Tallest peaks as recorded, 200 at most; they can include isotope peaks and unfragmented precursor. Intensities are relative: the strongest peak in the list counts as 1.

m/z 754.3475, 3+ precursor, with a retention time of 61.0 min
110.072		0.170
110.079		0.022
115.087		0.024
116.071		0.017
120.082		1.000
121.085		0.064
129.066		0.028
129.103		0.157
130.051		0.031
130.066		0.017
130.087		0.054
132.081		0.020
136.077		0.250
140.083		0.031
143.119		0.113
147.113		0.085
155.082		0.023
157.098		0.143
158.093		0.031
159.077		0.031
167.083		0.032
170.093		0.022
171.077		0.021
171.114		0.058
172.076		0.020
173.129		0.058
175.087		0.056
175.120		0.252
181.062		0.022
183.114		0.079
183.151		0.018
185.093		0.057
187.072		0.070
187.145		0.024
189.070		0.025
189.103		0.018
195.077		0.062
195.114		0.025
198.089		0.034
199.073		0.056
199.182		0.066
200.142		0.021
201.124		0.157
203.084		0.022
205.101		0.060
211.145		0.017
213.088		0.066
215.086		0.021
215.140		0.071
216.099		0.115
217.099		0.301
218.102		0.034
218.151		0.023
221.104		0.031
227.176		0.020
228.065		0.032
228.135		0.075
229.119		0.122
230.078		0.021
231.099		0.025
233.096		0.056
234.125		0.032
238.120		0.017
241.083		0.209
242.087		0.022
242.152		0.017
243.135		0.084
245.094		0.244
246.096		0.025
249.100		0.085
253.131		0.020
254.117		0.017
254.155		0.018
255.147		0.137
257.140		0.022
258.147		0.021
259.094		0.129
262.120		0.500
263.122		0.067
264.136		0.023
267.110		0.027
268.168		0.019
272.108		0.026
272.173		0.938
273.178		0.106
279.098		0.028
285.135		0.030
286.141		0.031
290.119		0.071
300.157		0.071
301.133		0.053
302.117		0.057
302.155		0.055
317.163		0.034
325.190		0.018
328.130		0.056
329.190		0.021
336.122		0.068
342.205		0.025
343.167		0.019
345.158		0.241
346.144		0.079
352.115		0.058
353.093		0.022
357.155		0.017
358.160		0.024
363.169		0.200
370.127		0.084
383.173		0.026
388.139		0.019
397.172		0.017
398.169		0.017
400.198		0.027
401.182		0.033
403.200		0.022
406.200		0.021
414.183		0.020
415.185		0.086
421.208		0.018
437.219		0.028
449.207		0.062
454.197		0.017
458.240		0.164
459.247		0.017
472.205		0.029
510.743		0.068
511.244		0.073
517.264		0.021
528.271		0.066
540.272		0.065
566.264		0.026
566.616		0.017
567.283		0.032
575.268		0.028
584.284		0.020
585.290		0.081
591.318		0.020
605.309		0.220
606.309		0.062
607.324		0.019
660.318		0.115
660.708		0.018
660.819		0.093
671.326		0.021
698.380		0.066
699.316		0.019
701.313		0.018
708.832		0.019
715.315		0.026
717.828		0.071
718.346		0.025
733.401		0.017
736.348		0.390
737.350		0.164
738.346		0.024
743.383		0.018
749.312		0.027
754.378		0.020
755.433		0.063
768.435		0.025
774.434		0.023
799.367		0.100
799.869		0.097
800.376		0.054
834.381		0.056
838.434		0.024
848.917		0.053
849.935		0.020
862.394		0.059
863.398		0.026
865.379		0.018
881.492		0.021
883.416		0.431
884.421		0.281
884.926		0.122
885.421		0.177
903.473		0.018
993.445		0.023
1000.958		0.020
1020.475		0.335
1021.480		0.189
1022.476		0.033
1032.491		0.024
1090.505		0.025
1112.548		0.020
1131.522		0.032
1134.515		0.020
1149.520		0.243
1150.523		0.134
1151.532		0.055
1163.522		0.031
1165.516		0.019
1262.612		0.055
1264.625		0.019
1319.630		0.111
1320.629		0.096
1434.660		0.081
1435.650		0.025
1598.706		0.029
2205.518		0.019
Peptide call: FNTMGLYDGIEHFMFGEPR, very strong
Mods: none | Elemental formula: C103H145N25O29S2 | Precursor error: +5.5 ppm | Explained intensity: 67% | Bond coverage: 14 of 18 | Source protein: Melanoma-associated antigen B10 (MAGEB10, Q96LZ2) | Observed mass: 2260.021 Da | Order not fixed by the main ion series: F1-N2, M4-L6, G16-E17
Assignments:
ion	m/z
imm F	120.082
y2	272.173
b2	262.120
y7	883.416
y6	736.348
y8	1020.475
y7 M+1	884.421
y1	175.120
imm Y	136.077
b2-NH3	245.094
y9	1149.520
b3-H2O	345.158
y5	605.309
b3	363.169
y8 M+1	1021.480
y7 M+2	885.421
imm H	110.072
y6 M+1	737.350
y4	458.240
y2-NH3	255.147
y9 M+1	1150.523
y11^2+	660.318
internal NT	216.099
internal GL-CO	143.119
y11	1319.630
y2 M+1	273.178
y13^2+	799.367
y13^2+ M+1	799.869
y11 M+1	1320.629
y11^2+ M+1	660.819
internal DGIE	415.185
internal EH-H2O	249.100
internal IE	243.135
y12	1434.660
b3-NH3	346.144
y8^2+ M+1	511.244
internal IE-CO	215.140
internal GIE	300.157
internal TMG	290.119
y12^2+	717.828
internal GE	187.072
y8^2+	510.743
internal YDG	336.122
b2 M+1	263.122
imm F M+1	121.085
internal GLYD	449.207
y5 M+1	606.309
internal TM-CO	205.101
internal GL	171.114
internal TM	233.096
y10	1262.612
internal MGL	302.155
y9 M+2	1151.532
y13^2+ M+2	800.376
internal NT-H2O	198.089
y8 M+2	1022.476
y9-H2O	1131.522
a2	234.125
internal DGI	286.141
internal GE-CO	159.077
y1-NH3	158.093
internal HF	285.135
y9^2+	575.268
internal YD	279.098
internal GIEH	437.219
internal EH	267.110
internal TMG-H2O	272.108
y9-H2O^2+	566.264
y6-H2O	718.346
internal MG	189.070
b2-NH3 M+1	246.096
internal HF-CO	257.140
internal TM-H2O	215.086
internal EHF	414.183
y12-H2O^2+	708.832
y4 M+1	459.247

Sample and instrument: Material from Homo sapiens was analysed. Method used for fragmentation: HCD.